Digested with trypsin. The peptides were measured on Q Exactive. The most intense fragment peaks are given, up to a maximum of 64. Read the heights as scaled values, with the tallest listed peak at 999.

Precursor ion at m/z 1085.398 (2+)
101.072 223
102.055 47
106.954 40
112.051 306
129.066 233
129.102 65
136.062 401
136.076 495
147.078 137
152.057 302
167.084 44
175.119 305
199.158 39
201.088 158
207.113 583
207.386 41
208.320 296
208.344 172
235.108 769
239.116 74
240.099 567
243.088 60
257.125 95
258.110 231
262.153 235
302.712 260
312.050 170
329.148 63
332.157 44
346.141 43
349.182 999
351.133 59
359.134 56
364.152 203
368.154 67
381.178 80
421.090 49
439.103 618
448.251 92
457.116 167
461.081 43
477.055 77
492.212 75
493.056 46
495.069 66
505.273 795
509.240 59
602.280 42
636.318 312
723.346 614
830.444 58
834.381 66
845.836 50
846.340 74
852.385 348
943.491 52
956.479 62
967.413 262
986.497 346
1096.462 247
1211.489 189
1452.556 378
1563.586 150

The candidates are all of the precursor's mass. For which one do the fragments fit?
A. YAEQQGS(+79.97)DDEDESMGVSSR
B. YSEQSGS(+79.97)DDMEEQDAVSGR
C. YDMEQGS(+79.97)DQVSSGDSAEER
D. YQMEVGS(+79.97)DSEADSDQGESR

Which one? A, YAEQQGS(+79.97)DDEDESMGVSSR. Match counts for b and y ions: 14 for A, 1 for B, 1 for C and 2 for D.

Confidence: 99%
Interpreted peaks:
m/z 101.072: imm. Q
m/z 102.055: imm. E
m/z 136.076: imm. Y
m/z 175.119: y(1)
m/z 201.088: internal AE
m/z 207.113: a(2)
m/z 235.108: b(2)
m/z 240.099: internal EQ-H2O
m/z 257.125: internal QQ
m/z 258.110: internal EQ
m/z 262.153: y(2)
m/z 329.148: internal AEQ
m/z 332.157: y(3)-NH3
m/z 346.141: b(3)-H2O
m/z 349.182: y(3)
m/z 364.152: b(3)
m/z 448.251: y(4)
m/z 492.212: b(4)
m/z 505.273: y(5)
m/z 636.318: y(6)
m/z 723.346: y(7)
m/z 834.381: y(8)-H2O
m/z 852.385: y(8)
m/z 967.413: y(9)
m/z 1096.462: y(10)
m/z 1211.489: y(11)
m/z 1452.556: y(14)-H3PO4